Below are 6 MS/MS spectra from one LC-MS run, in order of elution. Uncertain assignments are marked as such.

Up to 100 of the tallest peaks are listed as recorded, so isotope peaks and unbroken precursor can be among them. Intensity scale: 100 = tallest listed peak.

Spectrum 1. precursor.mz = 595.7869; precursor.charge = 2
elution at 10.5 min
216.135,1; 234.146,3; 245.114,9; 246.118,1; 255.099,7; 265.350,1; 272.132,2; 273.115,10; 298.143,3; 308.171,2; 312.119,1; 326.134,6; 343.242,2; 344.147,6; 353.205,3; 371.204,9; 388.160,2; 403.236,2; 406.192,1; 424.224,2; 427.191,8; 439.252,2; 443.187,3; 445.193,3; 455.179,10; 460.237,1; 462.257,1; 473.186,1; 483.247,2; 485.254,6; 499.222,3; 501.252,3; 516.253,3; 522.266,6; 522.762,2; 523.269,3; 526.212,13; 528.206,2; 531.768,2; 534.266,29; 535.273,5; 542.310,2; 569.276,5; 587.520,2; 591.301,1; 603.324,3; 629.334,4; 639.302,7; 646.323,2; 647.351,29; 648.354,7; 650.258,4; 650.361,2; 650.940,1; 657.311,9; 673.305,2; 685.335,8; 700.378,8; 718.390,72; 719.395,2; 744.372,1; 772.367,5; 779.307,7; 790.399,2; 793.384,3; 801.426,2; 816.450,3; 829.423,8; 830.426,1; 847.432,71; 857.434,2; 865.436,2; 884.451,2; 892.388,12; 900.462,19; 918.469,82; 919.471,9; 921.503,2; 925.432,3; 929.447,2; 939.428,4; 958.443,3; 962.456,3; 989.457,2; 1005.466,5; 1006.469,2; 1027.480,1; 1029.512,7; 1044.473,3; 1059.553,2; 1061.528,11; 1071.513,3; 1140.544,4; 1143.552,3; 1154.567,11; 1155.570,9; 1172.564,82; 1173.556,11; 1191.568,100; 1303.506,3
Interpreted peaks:
ion	m/z
y8	918.469
y6	718.390
y7	847.432
y5	647.351
y4	534.266
y8-H2O	900.462
b5-H2O	526.212
y9	1061.528
b4-H2O	455.179
y3	371.204
a2	245.114
b6	657.311
y8 isotope	919.471
y7-H2O	829.423
y6-H2O	700.378
y5 isotope	648.354
b6-H2O	639.302
b2-H2O	255.099
b3	344.147
int. ALYH	485.254
y9-H2O^2	522.266
b3-H2O	326.134
y4 isotope	535.273
y5-H2O	629.334
b8-H2O	939.428
y4-H2O	516.253
y2	234.146
a4	445.193
b9	1044.473
y6 isotope	719.395
y7^2	424.224
int. YHS	388.160
y7-H2O isotope	830.426
b4	473.186
y2-H2O	216.135
a2 isotope	246.118
What it could be:
* EE[Methyl]AEALYHSK: 0.75
* E[Methyl]EAEALYHSK: 0.15
From protein: Keratin, type II cytoskeletal 2 epidermal (KRT2, P35908) | Neutral mass: 1189.559 Da

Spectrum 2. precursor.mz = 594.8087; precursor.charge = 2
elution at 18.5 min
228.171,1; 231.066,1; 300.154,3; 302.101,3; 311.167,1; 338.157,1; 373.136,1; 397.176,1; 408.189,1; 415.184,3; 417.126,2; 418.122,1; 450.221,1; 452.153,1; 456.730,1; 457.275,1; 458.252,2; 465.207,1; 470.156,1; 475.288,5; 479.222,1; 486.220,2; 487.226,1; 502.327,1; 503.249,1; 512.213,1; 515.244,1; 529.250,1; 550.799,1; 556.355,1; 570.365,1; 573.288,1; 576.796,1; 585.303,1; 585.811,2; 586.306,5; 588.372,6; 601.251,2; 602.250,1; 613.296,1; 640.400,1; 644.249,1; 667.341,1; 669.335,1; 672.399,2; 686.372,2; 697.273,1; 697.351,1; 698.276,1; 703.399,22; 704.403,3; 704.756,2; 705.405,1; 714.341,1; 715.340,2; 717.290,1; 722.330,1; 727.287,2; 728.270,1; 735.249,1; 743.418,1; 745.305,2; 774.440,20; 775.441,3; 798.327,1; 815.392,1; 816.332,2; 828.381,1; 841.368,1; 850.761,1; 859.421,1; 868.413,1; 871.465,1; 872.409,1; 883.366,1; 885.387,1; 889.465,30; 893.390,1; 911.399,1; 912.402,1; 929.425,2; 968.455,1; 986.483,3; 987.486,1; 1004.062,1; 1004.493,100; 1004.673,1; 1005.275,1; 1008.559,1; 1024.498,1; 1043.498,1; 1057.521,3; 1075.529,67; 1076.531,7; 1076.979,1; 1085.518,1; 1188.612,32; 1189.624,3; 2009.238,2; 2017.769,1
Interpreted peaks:
ion	m/z
y9	1004.493
y10	1075.529
p	1188.612
y8	889.465
y6	703.399
y7	774.440
y10 isotope	1076.531
p-NH3^2	586.306
y10-H2O	1057.521
y7 isotope	775.441
p isotope	1189.624
y6 isotope	704.403
b4	415.184
y9-H2O	986.483
b3	300.154
y6-NH3	686.372
b5	486.220
p-H2O^2	585.811
b5 isotope	487.226
y9-H2O isotope	987.486
y8-H2O	871.465
y6 2nd isotope	705.405
b4-H2O	397.176
What it could be:
* LAN[Deamidated]DAAVTEKR: 0.90
Mass error: -9.9 ppm | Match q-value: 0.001 | Neutral mass: 1187.603 Da | Residues the ladder does not order: A6-R11

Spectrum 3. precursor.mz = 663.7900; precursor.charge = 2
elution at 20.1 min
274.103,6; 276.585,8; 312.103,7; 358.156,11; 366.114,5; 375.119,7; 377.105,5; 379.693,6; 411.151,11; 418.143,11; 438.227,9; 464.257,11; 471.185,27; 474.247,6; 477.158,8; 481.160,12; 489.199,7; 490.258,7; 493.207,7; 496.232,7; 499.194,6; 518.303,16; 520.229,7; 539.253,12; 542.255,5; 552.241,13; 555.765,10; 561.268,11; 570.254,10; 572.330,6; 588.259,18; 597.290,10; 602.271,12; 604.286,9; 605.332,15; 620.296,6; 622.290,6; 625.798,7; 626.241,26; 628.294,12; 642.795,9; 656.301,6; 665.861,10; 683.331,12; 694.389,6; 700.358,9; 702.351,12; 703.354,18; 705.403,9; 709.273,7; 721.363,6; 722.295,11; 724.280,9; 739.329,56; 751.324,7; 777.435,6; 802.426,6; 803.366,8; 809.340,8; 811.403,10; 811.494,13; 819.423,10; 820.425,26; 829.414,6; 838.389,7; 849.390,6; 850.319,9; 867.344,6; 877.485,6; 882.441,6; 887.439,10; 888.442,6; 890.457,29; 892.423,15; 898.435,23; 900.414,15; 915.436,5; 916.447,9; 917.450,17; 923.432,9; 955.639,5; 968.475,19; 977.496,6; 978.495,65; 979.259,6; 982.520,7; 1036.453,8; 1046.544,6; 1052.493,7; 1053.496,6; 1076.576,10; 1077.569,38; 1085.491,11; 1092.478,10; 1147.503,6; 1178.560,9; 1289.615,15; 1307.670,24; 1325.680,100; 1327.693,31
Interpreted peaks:
ion	m/z
y6	739.329
b6-H2O	471.185
y5	626.241
b10-H2O	898.435
b7	588.259
y4-NH3	481.160
b8-H2O	683.331
y3	411.151
y6-NH3	722.295
b9-H2O	811.403
b7-H2O	570.254
b10	916.447
y10-NH3	1036.453
int. QSYN	493.207
b6	489.199
y7	838.389
b9	829.414
b3	274.103
a10	888.442
What it could be:
* SADGSAVIQSYND: 0.99
Mass error: -6.1 ppm | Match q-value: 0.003 | Neutral mass: 1325.565 Da | Residues the ladder does not order: S1-D3, G4-A6, Y11-D13

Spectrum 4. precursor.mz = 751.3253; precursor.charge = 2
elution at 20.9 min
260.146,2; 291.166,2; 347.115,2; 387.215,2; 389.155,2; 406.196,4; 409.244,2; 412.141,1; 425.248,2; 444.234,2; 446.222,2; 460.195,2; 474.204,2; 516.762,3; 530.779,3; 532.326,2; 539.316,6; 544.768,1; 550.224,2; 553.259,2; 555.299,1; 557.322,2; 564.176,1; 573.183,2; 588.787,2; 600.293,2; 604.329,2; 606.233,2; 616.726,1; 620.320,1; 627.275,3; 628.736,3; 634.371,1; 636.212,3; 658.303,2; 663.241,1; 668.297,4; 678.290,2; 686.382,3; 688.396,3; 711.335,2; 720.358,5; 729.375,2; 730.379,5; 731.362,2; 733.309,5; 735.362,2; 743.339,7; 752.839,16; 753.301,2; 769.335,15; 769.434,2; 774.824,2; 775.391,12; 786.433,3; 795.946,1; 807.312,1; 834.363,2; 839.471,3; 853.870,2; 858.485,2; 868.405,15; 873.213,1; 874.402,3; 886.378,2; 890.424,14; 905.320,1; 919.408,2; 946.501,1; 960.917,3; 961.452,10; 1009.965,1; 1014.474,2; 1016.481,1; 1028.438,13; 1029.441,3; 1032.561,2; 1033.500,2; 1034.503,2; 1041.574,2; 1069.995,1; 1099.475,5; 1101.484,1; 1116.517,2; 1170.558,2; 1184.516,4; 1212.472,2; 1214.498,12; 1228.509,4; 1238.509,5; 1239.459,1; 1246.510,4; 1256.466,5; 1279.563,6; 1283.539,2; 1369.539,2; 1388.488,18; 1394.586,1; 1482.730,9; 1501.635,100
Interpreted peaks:
ion	m/z
p	1501.635
y7	769.335
y8	868.405
y9	1028.438
y11	1214.498
b6	733.309
y10	1099.475
y6	668.297
y4	406.196
y9 isotope	1029.441
b4	474.204
b7	834.363
y3	291.166
a2	260.146
y5	553.259
What it could be:
* LC[Propionamide]DAC[Carbamidomethyl]VTDFDGSK: 0.75
* something else: 0.25
Neutral mass: 1500.636 Da

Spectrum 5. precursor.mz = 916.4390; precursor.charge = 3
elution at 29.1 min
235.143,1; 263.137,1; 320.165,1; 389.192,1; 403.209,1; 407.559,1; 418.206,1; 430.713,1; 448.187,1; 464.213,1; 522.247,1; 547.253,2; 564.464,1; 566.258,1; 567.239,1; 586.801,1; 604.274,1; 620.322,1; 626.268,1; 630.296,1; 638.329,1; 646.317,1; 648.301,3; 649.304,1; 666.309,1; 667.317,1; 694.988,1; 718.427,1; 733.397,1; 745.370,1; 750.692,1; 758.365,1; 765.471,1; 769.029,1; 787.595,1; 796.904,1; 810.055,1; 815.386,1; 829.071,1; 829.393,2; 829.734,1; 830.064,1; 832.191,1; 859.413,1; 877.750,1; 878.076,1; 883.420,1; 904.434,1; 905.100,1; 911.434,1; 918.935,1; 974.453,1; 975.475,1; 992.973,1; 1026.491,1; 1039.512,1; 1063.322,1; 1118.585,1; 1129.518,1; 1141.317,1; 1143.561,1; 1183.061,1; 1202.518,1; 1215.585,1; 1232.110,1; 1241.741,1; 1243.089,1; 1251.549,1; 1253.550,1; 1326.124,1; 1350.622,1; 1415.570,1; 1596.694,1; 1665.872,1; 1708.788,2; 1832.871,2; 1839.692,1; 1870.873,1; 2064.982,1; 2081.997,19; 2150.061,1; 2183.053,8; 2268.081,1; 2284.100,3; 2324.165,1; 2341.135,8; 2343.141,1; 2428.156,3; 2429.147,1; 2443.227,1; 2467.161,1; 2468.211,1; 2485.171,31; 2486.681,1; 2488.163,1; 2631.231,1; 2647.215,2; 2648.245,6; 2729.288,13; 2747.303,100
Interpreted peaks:
ion	m/z
p	2747.303
y23	2485.171
y18	2081.997
y21	2341.135
y19	2183.053
y24	2648.245
y22	2428.156
b7-H2O	648.301
y20	2284.100
y7	829.393
y15	1708.788
b6-H2O	547.253
b7	666.309
y23-H2O	2467.161
a2	235.143
y24^3	883.420
y24-NH3	2631.231
y22^3	810.055
b3	320.165
y18-NH3	2064.982
b7 isotope	667.317
y22 isotope	2429.147
b4-H2O	389.192
y17^2	992.973
b8-H2O	745.370
y23^2	1243.089
b5	464.213
b7-H2O isotope	649.304
b10	1039.512
What it could be:
* VYGSGTTPLYLSSTVNYDTKTNSC[Trioxidation]K: 0.35
* something else: 0.65
Neutral mass: 2746.295 Da

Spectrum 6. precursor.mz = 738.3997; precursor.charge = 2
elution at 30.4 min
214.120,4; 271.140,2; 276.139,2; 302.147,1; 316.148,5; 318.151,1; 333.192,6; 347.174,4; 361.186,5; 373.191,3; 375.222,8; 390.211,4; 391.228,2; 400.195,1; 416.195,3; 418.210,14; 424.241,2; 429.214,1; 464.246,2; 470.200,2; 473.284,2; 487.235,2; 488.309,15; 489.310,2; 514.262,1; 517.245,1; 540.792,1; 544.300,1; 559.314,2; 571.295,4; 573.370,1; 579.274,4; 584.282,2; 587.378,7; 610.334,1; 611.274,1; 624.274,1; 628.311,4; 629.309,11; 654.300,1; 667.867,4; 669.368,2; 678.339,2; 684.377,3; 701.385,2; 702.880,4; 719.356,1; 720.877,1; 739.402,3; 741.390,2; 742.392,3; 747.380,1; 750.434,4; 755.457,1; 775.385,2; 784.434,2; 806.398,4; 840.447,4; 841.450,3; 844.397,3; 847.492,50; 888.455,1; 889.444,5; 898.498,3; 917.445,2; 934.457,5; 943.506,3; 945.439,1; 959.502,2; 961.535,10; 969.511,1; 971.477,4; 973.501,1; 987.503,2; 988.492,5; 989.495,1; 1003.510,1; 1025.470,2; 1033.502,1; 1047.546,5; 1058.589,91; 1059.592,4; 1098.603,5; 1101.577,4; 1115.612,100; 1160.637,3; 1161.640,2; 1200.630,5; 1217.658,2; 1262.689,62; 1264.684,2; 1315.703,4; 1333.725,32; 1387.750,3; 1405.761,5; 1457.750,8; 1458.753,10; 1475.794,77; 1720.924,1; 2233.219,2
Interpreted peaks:
ion	m/z
y10	1115.612
y9	1058.589
p	1475.794
y11	1262.689
y7	847.492
y12	1333.725
y4	488.309
b5	418.210
b7	629.309
y8	961.535
y3	375.222
y5	587.378
a4	333.192
b10	988.492
b4	361.186
y10-NH3	1098.603
b12	1200.630
b11	1101.577
int. AAFG	347.174
y12-H2O	1315.703
b10-NH3	971.477
y6	750.434
y13^2	702.880
y9 isotope	1059.592
b3	214.120
int. AFGP	373.191
int. PNPYVI	684.377
int. FGPN	416.195
y13-NH3	1387.750
y4 isotope	489.310
int. PYVIVE	701.385
b10 isotope	989.495
b5-H2O	400.195
What it could be:
* AAAFGPNPYVIVEK: 0.99
Mass error: +1.9 ppm | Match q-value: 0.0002 | Neutral mass: 1474.785 Da | Residues the ladder does not order: E13-K14

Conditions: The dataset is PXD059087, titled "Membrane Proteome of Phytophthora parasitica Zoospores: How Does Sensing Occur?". The sample was prepared from Phytophthora nicotianae. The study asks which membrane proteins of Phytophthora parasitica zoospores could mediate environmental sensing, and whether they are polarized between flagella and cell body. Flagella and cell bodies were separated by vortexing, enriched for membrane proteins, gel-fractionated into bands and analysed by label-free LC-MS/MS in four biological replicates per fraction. Conditions of this sample: material: zoospore cell body membrane fraction; time: zoospore stage; medium: V8 liquid medium, then 2% water agar for 7 days, zoospores released in water; extract: membrane-enriched (Mem-PER), SDS-PAGE gel band in-gel tryptic digest. For digestion, trypsin was used. The instrument in this experiment was timsTOF Pro.